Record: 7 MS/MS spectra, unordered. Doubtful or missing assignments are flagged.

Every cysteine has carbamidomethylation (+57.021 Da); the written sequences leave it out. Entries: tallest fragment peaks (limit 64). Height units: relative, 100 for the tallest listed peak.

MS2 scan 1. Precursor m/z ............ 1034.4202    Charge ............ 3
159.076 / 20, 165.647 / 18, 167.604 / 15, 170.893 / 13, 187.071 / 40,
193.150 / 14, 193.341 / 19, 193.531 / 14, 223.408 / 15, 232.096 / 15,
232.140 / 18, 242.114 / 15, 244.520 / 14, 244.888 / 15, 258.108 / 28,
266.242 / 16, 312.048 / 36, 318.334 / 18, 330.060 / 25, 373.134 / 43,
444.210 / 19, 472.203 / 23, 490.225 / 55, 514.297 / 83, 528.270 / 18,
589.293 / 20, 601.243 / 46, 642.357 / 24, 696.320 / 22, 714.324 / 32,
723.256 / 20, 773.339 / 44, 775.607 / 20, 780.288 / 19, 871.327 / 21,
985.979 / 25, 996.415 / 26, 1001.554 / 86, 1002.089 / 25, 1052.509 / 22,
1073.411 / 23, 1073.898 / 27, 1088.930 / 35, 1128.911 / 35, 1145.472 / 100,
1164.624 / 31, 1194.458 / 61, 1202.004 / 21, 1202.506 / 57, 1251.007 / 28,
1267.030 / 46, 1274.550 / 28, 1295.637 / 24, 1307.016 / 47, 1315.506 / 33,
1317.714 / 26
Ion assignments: {"232.14": "y2", "490.23": "y4", "589.29": "y5", "1194.46": "y19^2", "1251.01": "y20^2", "187.07": "b2", "258.11": "b3", "373.13": "b4", "472.20": "b5", "601.24": "b6", "714.32": "b7", "773.34": "y7-H3PO4", "1274.55": "y11-H3PO4", "1088.93": "y18-H3PO4^2", "1128.91": "y18-H2O^2", "1202.00": "y20-H3PO4^2", "1307.02": "y21-NH3^2", "696.32": "b7-H2O", "159.08": "a2", "444.21": "a5", "1202.51": "y20-H3PO4^2 13C"}
Ranking:
1) GEADVEIIENNDDEWEDEKS[Phospho]DVEEGR, probability 99%
Elemental formula: C123H186N33O59P

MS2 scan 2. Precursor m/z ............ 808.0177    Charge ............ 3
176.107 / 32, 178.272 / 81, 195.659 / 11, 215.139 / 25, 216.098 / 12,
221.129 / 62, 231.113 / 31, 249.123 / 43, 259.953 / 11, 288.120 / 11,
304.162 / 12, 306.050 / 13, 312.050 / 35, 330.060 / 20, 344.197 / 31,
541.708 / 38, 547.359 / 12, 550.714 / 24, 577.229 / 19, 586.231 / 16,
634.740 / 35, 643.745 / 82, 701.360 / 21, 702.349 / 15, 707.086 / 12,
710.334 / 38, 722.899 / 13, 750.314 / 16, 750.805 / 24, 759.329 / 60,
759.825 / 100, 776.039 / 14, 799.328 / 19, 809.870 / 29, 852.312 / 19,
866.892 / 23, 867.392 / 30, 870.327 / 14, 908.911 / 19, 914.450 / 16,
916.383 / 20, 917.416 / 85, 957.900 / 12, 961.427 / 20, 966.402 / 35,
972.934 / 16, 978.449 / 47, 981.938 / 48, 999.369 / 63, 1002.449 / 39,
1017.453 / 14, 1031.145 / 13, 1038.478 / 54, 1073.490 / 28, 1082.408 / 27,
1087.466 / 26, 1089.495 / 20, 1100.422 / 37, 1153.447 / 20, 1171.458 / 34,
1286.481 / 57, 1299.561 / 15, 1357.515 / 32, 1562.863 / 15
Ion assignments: {"304.16": "y2", "799.33": "y7", "1100.42": "y10", "550.71": "y10^2", "1171.46": "y11", "586.23": "y11^2", "1299.56": "y12", "750.81": "y14^2", "966.40": "y18^2", "1087.47": "y20^2", "249.12": "b2", "701.36": "y7-H3PO4", "1002.45": "y10-H3PO4", "1082.41": "y10-H2O", "541.71": "y10-H2O^2", "1073.49": "y11-H3PO4", "1153.45": "y11-H2O", "577.23": "y11-H2O^2", "809.87": "y16-H3PO4^2", "866.89": "y17-H3PO4^2", "917.42": "y18-H3PO4^2", "957.90": "y18-NH3^2", "981.94": "y19-H3PO4^2", "1038.48": "y20-H3PO4^2", "231.11": "b2-H2O", "344.20": "b3-H2O", "867.39": "b17-H2O^2", "961.43": "b19-H3PO4^2", "221.13": "a2", "215.14": "internal TL", "216.10": "internal TN"}
Ranking:
1) FTLETNSESNKAGEDGAS[Phospho]TVER, probability 80%
2) FTLETNSESNKAGEDGAST[Phospho]VER, probability 15%

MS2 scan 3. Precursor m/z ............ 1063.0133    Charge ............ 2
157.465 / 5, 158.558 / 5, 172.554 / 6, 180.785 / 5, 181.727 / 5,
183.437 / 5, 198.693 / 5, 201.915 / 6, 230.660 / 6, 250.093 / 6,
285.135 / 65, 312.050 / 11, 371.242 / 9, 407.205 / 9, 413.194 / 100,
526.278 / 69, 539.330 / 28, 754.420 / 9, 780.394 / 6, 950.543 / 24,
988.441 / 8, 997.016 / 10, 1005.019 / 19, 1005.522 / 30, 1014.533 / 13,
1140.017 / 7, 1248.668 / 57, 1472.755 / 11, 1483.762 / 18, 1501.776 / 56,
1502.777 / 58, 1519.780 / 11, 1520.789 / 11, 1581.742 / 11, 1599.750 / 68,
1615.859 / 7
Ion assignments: no ion series assigned
Ranking: unknown

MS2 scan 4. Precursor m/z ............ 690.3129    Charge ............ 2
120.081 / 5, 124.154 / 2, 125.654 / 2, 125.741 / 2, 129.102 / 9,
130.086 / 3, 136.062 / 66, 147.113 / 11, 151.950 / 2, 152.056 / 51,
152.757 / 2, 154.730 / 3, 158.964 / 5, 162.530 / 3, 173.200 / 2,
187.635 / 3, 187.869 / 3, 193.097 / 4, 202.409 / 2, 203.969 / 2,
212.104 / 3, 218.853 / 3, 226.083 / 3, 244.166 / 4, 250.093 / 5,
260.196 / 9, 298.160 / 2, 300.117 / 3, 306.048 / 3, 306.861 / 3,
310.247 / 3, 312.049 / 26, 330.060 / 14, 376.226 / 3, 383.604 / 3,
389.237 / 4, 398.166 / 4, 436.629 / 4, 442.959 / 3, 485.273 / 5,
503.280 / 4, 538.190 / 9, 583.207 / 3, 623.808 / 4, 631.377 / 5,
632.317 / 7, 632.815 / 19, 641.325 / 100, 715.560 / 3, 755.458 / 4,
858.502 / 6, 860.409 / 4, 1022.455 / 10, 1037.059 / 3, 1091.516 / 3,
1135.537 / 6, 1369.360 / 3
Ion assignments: no ion series assigned
Ranking: unidentified

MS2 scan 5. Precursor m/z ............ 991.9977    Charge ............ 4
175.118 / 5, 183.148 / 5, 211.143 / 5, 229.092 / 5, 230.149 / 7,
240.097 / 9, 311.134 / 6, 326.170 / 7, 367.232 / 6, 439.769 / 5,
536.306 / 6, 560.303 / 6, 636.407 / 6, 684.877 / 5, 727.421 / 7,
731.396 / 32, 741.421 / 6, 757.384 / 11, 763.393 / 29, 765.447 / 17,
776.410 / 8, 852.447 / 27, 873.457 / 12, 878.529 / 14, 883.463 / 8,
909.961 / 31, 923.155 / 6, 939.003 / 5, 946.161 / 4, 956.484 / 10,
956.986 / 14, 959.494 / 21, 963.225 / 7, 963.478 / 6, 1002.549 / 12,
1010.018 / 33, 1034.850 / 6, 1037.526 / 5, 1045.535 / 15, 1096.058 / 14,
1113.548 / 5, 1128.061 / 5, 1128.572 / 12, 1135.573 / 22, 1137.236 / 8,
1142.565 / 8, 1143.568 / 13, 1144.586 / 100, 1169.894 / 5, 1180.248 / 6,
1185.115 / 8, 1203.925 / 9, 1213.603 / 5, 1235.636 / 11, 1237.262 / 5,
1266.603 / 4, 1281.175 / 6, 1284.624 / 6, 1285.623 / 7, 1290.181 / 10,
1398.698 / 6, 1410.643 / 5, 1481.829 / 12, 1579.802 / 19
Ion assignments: {"175.12": "y1", "878.53": "y7", "439.77": "y7^2", "731.40": "y13^2", "852.45": "y15^2", "909.96": "y16^2", "959.49": "y17^2", "1010.02": "y18^2", "1045.54": "y19^2", "1096.06": "y20^2", "1144.59": "y21^2", "763.39": "y21^3", "230.15": "b2", "636.41": "b6", "765.45": "b7", "1284.62": "b12", "1135.57": "y21-H2O^2", "1235.64": "y23-H3PO4^2", "1002.55": "b10-H3PO4", "1266.60": "b12-H2O", "1579.80": "b15-H3PO4", "183.15": "internal PL-CO", "211.14": "internal PL", "326.17": "internal PVE", "536.31": "internal PLPVE", "1285.62": "b12 13C"}
Ranking:
1) TKPLPVEPAS[Phospho]PSIS[Phospho]LPTATVDNQPSGQVDSRPLHIR, probability 70%
2) TKPLPVEPAS[Phospho]PS[Phospho]ISLPTATVDNQPSGQVDSRPLHIR, probability 25%

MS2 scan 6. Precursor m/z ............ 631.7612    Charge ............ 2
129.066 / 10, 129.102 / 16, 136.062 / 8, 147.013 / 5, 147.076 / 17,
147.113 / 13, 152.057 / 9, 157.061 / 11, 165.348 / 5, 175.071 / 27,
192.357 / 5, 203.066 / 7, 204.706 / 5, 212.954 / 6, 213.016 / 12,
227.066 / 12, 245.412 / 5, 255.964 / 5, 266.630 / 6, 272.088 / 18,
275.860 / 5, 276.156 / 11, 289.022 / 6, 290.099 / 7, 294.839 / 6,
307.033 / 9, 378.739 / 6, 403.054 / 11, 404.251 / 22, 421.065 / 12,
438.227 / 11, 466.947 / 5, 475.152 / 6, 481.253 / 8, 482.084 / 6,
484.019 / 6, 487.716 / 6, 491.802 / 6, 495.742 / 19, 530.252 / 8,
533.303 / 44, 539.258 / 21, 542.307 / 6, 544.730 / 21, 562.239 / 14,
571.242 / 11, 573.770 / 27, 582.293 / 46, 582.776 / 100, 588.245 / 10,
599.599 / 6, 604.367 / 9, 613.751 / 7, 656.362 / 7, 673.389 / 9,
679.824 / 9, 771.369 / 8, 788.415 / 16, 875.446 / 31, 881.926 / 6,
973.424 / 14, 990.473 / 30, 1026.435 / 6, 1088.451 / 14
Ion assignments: {"147.11": "y1", "276.16": "y2", "404.25": "y3", "604.37": "y5", "771.37": "y6", "973.42": "y8", "1088.45": "y9", "544.73": "y9^2", "588.25": "y10^2", "175.07": "b2", "290.10": "b3", "129.10": "y1-H2O", "673.39": "y6-H3PO4", "788.42": "y7-H3PO4", "875.45": "y8-H3PO4", "438.23": "y8-H3PO4^2", "990.47": "y9-H3PO4", "495.74": "y9-H3PO4^2", "539.26": "y10-H3PO4^2", "157.06": "b2-H2O", "272.09": "b3-H2O", "147.08": "a2", "582.78": "precursor-H3PO4^2", "203.07": "internal SD"}
Ranking:
1) SSDSDS[Phospho]SIKEK, probability 90%
2) SSDSDSS[Phospho]IKEK, probability 5%
Elemental formula: C46H80N13O26P

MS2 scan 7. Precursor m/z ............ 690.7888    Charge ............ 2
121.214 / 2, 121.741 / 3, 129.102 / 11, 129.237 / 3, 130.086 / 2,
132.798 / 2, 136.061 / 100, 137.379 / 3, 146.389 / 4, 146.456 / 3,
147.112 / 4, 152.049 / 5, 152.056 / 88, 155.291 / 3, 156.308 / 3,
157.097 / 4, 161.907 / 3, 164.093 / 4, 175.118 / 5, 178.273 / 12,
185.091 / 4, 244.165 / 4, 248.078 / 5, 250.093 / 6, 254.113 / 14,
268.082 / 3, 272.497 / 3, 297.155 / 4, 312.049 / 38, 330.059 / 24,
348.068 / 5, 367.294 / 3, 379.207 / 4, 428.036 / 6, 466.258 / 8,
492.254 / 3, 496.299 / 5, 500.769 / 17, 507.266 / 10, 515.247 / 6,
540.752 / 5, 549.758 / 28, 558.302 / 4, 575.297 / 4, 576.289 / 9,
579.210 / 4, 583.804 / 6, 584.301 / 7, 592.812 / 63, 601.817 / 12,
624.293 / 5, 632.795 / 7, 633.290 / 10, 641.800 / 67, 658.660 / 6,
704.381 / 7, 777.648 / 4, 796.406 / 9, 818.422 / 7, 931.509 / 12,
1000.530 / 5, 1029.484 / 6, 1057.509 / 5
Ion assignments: {"175.12": "y1", "379.21": "y3", "507.27": "y5", "1029.48": "y9", "515.25": "y9^2", "185.09": "b2", "579.21": "b5", "576.29": "y6-H3PO4", "704.38": "y7-H3PO4", "818.42": "y8-H3PO4", "931.51": "y9-H3PO4", "466.26": "y9-H3PO4^2", "549.76": "y10-H3PO4^2", "254.11": "b3-H3PO4", "157.10": "a2", "641.80": "precursor-H3PO4^2"}
Ranking:
1) SPS[Phospho]LNKS[Phospho]GAFGR, probability 80%
2) S[Phospho]PSLNKS[Phospho]GAFGR, probability 15%

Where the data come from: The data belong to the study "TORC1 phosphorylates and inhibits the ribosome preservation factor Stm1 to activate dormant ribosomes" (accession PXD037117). Species in the dataset: Saccharomyces cerevisiae and Homo sapiens. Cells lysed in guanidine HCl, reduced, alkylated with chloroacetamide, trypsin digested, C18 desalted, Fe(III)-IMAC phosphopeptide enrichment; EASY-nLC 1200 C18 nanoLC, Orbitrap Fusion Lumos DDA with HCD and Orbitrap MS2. The instrument in this experiment was Orbitrap Fusion Lumos.